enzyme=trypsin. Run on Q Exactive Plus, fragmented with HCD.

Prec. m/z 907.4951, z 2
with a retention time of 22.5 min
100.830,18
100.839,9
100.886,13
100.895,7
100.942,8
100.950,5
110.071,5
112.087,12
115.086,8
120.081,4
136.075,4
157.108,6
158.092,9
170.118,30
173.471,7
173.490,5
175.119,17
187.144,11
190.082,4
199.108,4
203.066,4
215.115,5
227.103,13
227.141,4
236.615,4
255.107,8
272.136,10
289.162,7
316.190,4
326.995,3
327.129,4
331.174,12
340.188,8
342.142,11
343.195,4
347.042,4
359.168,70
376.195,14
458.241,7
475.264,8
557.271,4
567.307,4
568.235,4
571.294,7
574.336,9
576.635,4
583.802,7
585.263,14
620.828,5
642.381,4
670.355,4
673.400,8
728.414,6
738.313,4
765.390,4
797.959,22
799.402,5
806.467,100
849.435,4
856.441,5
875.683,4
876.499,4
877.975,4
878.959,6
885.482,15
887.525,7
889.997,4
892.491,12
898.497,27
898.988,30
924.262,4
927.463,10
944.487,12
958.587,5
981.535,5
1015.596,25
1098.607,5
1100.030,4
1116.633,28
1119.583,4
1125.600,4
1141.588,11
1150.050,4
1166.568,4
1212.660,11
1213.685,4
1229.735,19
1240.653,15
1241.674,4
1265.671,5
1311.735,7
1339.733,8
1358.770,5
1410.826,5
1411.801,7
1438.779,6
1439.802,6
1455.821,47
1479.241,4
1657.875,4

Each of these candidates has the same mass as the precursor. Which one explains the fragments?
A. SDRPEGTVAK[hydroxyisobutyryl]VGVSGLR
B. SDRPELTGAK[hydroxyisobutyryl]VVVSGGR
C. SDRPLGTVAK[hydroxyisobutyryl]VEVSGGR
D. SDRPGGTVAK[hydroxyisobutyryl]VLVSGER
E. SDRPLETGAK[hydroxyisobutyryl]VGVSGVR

Selected: B, SDRPELTGAK[hydroxyisobutyryl]VVVSGGR.

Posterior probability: 90%
Fragment assignments:
mz,ion
112.087,Imm-R-NH3
157.108,y1-H2O
158.092,y1-NH3
175.119,y1
199.108,int. PE-CO
203.066,b2
215.115,y2-NH3
227.103,int. PE
272.136,y3-NH3
289.162,y3
331.174,a3
340.188,int. PEL
342.142,b3-NH3
359.168,b3
376.195,y4
458.241,y5-NH3
475.264,y5
557.271,a5
568.235,b5-NH3
571.294,b10^2
574.336,y6
585.263,b5
620.828,b11^2
670.355,b12^2
673.400,y7
728.414,y14^2
797.959,y15-NH3^2
799.402,b7
806.467,y15^2
887.525,y8
898.497,precursor-H2O^2
898.988,precursor-NH3^2
927.463,b9
958.587,y9
1015.596,y10
1098.607,y11-H2O
1116.633,y11
1141.588,b10
1212.660,a11
1229.735,y12
1240.653,b11
1311.735,a12
1339.733,b12
1358.770,y13
1438.779,b13
1455.821,y14